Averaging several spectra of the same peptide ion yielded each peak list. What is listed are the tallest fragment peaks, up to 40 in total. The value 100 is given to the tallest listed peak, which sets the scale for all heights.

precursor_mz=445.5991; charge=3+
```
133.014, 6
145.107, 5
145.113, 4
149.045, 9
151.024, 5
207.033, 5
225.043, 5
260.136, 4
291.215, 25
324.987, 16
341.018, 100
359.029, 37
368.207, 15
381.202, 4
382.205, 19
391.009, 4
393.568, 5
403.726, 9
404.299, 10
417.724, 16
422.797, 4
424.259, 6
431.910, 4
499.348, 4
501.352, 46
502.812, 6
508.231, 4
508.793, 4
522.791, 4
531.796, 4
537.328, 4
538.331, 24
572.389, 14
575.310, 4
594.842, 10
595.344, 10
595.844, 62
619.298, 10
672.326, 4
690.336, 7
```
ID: (+144.10)-DAC(+57.02)K(+144.10)APIK(+144.10)
Estimated probability: 99%
Formula: C50[13C]9H103N14[15N]3O15S | Monoisotopic mass: 1333.7753 Da | Residues the ladder does not order: none
Interpreted peaks: {"501.352": "y3", "291.215": "y1", "538.331": "y7++", "382.205": "b4++", "417.724": "b5++", "572.389": "y4", "404.299": "y2", "502.812": "y6++", "145.107": "intact tag", "575.310": "internal AC(+57.02)K(+144.10)A", "422.797": "y5++", "260.136": "b1", "522.791": "b7++"}

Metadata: Species sampled: Plasmodium falciparum. The spectra were recorded with HCD fragmentation.